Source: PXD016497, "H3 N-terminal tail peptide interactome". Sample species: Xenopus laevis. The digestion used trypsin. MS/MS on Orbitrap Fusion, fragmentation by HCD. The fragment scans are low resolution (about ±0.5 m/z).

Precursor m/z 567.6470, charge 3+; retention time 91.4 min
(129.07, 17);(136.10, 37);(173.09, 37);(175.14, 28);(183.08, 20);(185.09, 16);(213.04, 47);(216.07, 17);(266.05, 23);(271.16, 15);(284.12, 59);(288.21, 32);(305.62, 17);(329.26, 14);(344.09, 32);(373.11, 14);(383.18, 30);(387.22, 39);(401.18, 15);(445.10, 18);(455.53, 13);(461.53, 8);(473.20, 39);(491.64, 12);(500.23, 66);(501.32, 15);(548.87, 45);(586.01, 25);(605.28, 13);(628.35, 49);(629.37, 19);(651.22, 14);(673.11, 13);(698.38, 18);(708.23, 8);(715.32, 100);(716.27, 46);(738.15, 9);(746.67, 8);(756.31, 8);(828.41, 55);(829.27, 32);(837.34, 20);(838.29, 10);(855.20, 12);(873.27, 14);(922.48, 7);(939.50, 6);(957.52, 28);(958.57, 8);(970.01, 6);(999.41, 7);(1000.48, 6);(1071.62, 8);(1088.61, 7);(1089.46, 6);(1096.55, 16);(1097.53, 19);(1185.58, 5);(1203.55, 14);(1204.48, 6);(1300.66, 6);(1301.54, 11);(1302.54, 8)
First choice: LSTVPDMELSQLVLR, 0.99
Elemental formula: C74H129N19O24S; Precursor mass error: +0.8 ppm; Explained intensity: 59%; Measured neutral mass: 1699.919 Da
Fragment ions:
(129.07, 17) unassigned;(136.10, 37) unassigned;(173.09, 37) a2;(175.14, 28) y1;(183.08, 20) b2-18;(185.09, 16) unassigned;(213.04, 47) unassigned;(216.07, 17) unassigned;(266.05, 23) unassigned;(271.16, 15) y2-17;(284.12, 59) b3-18;(288.21, 32) y2;(305.62, 17) unassigned;(329.26, 14) unassigned;(344.09, 32) unassigned;(373.11, 14) b7^2 or a4;(383.18, 30) b4-18;(387.22, 39) y3;(401.18, 15) b4;(445.10, 18) unassigned;(455.53, 13) unassigned;(461.53, 8) unassigned;(473.20, 39) unassigned;(491.64, 12) unassigned;(500.23, 66) y4;(501.32, 15) y4+i;(548.87, 45) unassigned;(586.01, 25) unassigned;(605.28, 13) unassigned;(628.35, 49) y5;(629.37, 19) y5+i;(651.22, 14) y11^2;(673.11, 13) unassigned;(698.38, 18) y6-17 or b13-18^2;(708.23, 8) unassigned;(715.32, 100) y6;(716.27, 46) y6+i;(738.15, 9) unassigned;(746.67, 8) unassigned;(756.31, 8) unassigned;(828.41, 55) y7;(829.27, 32) y7+i;(837.34, 20) unassigned;(838.29, 10) unassigned;(855.20, 12) unassigned;(873.27, 14) b8;(922.48, 7) unassigned;(939.50, 6) y8-18;(957.52, 28) y8;(958.57, 8) y8+i;(970.01, 6) unassigned;(999.41, 7) unassigned;(1000.48, 6) unassigned;(1071.62, 8) y9-17;(1088.61, 7) y9;(1089.46, 6) y9+i;(1096.55, 16) unassigned;(1097.53, 19) unassigned;(1185.58, 5) y10-18;(1203.55, 14) y10;(1204.48, 6) y10+i;(1300.66, 6) y11;(1301.54, 11) unassigned;(1302.54, 8) unassigned